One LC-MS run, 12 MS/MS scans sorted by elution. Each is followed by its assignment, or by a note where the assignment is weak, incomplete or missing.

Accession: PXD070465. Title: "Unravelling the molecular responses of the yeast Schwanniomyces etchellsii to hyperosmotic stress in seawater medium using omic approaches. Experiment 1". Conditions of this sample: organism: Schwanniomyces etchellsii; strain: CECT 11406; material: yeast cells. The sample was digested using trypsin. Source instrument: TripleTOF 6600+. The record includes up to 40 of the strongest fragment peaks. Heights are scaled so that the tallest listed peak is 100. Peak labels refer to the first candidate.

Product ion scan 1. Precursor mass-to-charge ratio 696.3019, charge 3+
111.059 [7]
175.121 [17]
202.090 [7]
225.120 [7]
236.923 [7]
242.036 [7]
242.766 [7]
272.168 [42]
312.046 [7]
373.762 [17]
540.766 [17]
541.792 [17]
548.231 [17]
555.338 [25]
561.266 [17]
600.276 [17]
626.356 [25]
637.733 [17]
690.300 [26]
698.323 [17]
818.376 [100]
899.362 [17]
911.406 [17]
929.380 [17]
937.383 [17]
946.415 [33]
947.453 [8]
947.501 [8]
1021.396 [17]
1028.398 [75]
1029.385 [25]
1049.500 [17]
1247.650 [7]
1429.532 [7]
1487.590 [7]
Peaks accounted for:
175.121 → y1
561.266 → y4
690.300 → y5
818.376 → y6
946.415 → y7
899.362 → b7
1028.398 → b8
929.380 → y7-NH3
Proposed peptide: YRYGDEDELQQEQEER [90%]
Molecular formula: C86H127N25O36
Calculated mass: 2085.8876 Da
Matched intensity: 44%
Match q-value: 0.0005

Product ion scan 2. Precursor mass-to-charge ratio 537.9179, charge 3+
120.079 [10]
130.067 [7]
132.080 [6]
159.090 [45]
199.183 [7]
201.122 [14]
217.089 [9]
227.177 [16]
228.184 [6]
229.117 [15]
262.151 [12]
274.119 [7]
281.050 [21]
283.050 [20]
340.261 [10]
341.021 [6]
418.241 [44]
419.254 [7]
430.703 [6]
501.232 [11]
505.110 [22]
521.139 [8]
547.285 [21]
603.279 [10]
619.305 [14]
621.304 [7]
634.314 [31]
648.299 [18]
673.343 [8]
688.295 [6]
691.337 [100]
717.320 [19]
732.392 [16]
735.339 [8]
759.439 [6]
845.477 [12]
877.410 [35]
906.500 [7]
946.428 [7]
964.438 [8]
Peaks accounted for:
262.151 → y2
418.241 → y4
547.285 → y5
634.314 → y6
691.337 → y7
877.410 → y8
964.438 → y9
229.117 → b2
501.232 → b5
648.299 → b6
735.339 → b7
430.703 → y8-NH3^2
946.428 → y9-H2O
717.320 → b7-H2O
201.122 → a2
274.119 → int SW
120.079 → Imm-F
159.090 → Imm-W
Proposed peptide: LDTGNFSWGSEGVSR [85%]
Molecular formula: C69H102N20O25
Calculated mass: 1610.7325 Da
Matched intensity: 64%

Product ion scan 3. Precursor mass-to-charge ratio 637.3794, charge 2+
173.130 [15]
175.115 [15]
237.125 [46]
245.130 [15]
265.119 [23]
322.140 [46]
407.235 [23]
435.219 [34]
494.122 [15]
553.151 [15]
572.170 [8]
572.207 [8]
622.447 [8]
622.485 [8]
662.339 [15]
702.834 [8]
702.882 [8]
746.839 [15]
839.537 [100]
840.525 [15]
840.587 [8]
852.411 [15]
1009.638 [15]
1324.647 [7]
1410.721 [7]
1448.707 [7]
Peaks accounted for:
839.537 → y8
1009.638 → y10
265.119 → b2
322.140 → b3
435.219 → b4
237.125 → a2
Proposed peptide: TYGLPVVVAINK [90%]
Molecular formula: C60H100N14O16
Calculated mass: 1272.7442 Da
Matched intensity: 53%
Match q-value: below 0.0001

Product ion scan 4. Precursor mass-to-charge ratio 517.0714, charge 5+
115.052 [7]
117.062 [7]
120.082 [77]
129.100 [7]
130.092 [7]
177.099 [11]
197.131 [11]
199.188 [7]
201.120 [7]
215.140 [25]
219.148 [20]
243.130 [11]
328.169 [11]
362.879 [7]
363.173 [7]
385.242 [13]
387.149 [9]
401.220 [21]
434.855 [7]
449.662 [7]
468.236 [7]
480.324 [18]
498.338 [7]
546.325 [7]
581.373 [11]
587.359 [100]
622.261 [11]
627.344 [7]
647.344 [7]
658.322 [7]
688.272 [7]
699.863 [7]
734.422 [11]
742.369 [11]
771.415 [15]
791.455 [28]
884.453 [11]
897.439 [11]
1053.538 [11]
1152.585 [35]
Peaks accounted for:
897.439 → y7
1053.538 → y9
1152.585 → y10
699.863 → y12^2
498.338 → b5
480.324 → b5-H2O
120.082 → Imm-F
Proposed peptide: VIITAPSSDAPMFVVGVNEDKYTK [60%]

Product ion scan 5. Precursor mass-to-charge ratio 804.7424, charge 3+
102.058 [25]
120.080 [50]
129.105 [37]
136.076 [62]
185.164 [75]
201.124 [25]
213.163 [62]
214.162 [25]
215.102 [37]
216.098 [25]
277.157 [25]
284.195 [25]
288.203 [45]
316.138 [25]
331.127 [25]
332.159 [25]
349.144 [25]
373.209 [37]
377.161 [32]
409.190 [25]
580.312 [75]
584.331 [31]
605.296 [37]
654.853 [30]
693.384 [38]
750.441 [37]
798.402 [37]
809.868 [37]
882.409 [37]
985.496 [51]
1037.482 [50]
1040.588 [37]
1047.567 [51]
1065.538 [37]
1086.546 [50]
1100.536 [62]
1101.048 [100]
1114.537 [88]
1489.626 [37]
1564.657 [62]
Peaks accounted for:
288.203 → y2
580.312 → y4
693.384 → y5
985.496 → y7
1114.537 → y8
1100.536 → y18^2
213.163 → b2
284.195 → b3
185.164 → a2
136.076 → Imm-Y
Proposed peptide: LVADTEDKKNALEEYIYELR [90%]
Molecular formula: C107H170N26O37
Calculated mass: 2411.2220 Da
Matched intensity: 34%
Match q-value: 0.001

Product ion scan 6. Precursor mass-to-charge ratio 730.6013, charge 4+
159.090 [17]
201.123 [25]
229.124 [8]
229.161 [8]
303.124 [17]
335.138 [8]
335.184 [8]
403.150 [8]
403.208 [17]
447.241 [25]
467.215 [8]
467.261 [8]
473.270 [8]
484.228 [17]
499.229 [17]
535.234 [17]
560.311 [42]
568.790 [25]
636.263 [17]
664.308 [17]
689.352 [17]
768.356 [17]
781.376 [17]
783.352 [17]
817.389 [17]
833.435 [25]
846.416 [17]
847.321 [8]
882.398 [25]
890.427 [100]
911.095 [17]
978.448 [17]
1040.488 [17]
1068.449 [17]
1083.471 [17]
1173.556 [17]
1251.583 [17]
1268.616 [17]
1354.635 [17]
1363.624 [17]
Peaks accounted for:
560.311 → y5
689.352 → y6
890.427 → y9
882.398 → b8
1173.556 → y12-NH3
817.389 → y16-H2O^2
636.263 → b6-H2O
159.090 → Imm-W
Proposed peptide: HESVNSIDWLSIQGYNSVGGSEIGTNR [60%]

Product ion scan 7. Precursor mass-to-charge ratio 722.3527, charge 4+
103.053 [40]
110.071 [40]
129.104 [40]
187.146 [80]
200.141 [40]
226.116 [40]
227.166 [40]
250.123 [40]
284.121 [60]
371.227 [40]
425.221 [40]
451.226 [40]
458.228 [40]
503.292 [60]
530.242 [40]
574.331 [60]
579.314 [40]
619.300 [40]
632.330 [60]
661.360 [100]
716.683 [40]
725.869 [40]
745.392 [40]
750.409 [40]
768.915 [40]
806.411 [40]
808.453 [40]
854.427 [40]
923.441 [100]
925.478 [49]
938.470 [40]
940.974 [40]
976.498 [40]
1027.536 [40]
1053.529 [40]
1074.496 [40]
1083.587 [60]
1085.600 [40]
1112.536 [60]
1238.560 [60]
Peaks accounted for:
503.292 → y4
574.331 → y5
661.360 → y6
1238.560 → y11
187.146 → a2
Proposed peptide: TLSSVTQTTVEVDSLSEGEDFSANITR [60%]

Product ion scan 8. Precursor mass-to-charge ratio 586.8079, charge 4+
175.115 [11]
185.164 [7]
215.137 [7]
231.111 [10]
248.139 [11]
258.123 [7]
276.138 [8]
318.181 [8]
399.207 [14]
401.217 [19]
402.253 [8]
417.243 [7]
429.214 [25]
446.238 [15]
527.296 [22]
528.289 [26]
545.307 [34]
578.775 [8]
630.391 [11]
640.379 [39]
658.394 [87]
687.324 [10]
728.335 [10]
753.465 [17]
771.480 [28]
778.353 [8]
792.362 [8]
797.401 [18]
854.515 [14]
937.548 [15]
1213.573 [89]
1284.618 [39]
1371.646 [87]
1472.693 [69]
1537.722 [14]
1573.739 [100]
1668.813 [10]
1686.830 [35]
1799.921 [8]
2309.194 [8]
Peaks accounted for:
402.253 → y3
797.401 → y6
399.207 → y6^2
578.775 → y9^2
1213.573 → y10
1284.618 → y11
1371.646 → y12
1472.693 → y13
1573.739 → y14
1686.830 → y15
1799.921 → y16
276.138 → b2
446.238 → b4
545.307 → b5
658.394 → b6
771.480 → b7
728.335 → y13-NH3^2
778.353 → y14-H2O^2
1668.813 → y15-H2O
258.123 → b2-H2O
429.214 → b4-NH3
527.296 → b5-H2O
528.289 → b5-NH3
640.379 → b6-H2O
753.465 → b7-H2O
854.515 → b8-H2O
248.139 → a2
318.181 → int FGL
Proposed peptide: QFGLVILTTSAGIMDHEEARR [99%]
Molecular formula: C101H166N30O32S
Calculated mass: 2343.2005 Da
Matched intensity: 87%
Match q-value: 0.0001

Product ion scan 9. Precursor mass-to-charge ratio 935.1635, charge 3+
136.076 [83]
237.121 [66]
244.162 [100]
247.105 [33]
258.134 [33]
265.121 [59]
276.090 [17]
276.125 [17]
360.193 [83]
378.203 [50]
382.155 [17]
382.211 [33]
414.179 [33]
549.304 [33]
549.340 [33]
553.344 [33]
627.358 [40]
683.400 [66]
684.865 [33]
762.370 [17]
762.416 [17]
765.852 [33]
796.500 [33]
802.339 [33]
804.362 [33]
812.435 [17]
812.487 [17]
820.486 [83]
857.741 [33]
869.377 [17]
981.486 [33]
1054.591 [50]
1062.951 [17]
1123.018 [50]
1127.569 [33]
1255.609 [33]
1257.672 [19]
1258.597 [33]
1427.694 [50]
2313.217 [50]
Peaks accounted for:
244.162 → y2
683.400 → y6
796.500 → y7
1054.591 → y9
762.416 → y13^2
2313.217 → y21
265.121 → b2
378.203 → b3
247.105 → b2-H2O
360.193 → b3-H2O
627.358 → b6-H2O
237.121 → a2
382.211 → int GPLN
136.076 → Imm-Y
Proposed peptide: YTLIGPLNYSSAQIEVEELPVKDPK [90%]
Molecular formula: C128H203N29O41
Calculated mass: 2802.4691 Da
Matched intensity: 49%
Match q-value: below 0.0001

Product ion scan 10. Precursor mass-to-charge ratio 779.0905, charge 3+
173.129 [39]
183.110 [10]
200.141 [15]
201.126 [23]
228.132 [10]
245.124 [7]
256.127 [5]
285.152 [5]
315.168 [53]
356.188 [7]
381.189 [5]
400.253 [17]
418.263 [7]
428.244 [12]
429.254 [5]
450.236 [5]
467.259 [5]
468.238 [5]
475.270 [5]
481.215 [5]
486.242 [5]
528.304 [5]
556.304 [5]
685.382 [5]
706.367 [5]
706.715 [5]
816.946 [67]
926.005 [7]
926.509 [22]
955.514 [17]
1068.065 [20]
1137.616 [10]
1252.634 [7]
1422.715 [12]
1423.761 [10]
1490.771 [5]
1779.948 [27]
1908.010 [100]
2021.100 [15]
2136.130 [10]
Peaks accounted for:
418.263 → y4
1137.616 → y10
1252.634 → y11
816.946 → y15^2
1779.948 → y16
926.005 → y17^2
1908.010 → y18
2021.100 → y19
1068.065 → y20^2
201.126 → b2
315.168 → b3
428.244 → b4
556.304 → b6
400.253 → y4-H2O
183.110 → b2-H2O
467.259 → b5-H2O
468.238 → b5-NH3
173.129 → a2
200.141 → int IN-CO
228.132 → int IN
Proposed peptide: SINIGAFPIGIDVDKFTEGLTK [90%]
Molecular formula: C107H171N25O33
Calculated mass: 2334.2471 Da
Matched intensity: 75%
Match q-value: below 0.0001

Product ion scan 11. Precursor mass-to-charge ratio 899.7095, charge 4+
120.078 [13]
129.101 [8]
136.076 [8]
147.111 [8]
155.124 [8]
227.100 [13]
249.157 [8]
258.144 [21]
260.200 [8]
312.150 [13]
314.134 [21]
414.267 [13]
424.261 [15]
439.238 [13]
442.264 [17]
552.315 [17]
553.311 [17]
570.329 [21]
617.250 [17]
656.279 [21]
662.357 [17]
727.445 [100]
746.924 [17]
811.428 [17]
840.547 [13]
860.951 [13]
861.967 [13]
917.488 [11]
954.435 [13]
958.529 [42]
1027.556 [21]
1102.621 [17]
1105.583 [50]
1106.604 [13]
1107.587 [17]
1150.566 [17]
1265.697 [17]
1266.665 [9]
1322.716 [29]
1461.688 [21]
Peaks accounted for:
727.445 → y6
1102.621 → y9
1265.697 → y10
1322.716 → y11
746.924 → y13^2
811.428 → y14^2
860.951 → y15^2
1027.556 → y18^2
258.144 → b3
442.264 → b5
570.329 → b6
424.261 → b5-H2O
552.315 → b6-H2O
414.267 → a5
227.100 → int PE
314.134 → int PES
120.078 → Imm-F
136.076 → Imm-Y
Proposed peptide: GSILAQPESLNDSTEGYLVEGIGYDFIPDVLKR [90%]
Molecular formula: C161H251N39O54
Calculated mass: 3594.8094 Da
Matched intensity: 52%
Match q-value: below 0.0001

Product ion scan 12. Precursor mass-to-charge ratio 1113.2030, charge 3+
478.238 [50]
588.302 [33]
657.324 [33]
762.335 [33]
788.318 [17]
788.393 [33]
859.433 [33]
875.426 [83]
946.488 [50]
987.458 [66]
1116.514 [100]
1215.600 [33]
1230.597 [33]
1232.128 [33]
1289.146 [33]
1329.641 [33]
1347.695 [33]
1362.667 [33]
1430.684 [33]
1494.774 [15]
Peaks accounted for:
478.238 → y4
788.393 → y6
859.433 → y7
987.458 → y8
1116.514 → y9
1215.600 → y10
1329.641 → y11
1430.684 → y12
1232.128 → y22^2
762.335 → b7
875.426 → b8
Proposed peptide: EFADALDIPFLETSALSSTNVEQAFYTMAR [90%]
Molecular formula: C149H225N35O50S
Calculated mass: 3336.5860 Da
Matched intensity: 65%
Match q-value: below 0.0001